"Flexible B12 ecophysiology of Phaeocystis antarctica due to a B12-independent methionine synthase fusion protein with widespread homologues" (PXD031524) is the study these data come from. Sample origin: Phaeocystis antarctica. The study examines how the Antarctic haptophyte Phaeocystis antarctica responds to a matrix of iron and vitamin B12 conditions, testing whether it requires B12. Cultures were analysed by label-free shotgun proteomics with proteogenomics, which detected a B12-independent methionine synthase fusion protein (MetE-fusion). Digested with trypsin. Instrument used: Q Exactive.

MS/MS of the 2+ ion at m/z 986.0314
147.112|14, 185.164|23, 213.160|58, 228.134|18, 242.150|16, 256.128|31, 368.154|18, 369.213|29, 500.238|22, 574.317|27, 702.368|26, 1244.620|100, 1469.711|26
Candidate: VISSVQLSAQQQQNLAEK - 0.90
Calculated monoisotopic mass: 1970.0433 Da; Precursor mass error: +2.5 ppm; Explained intensity: 76%; Bond coverage: 5 of 17; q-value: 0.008; Protein: ATP synthase CF1 delta subunit (atpD, G9FIC3); Protein positions: 114-131; Neutral mass: 1970.048 Da; Order taken from the database: V1-I2, S3-L7, S8-Q12, N14-E17
Explained peaks: 147.112 y1, 185.164 a2, 213.160 b2, 228.134 internal VQ, 242.150 internal QL, 369.213 b4-18, 574.317 y5, 702.368 y6, 1244.620 y11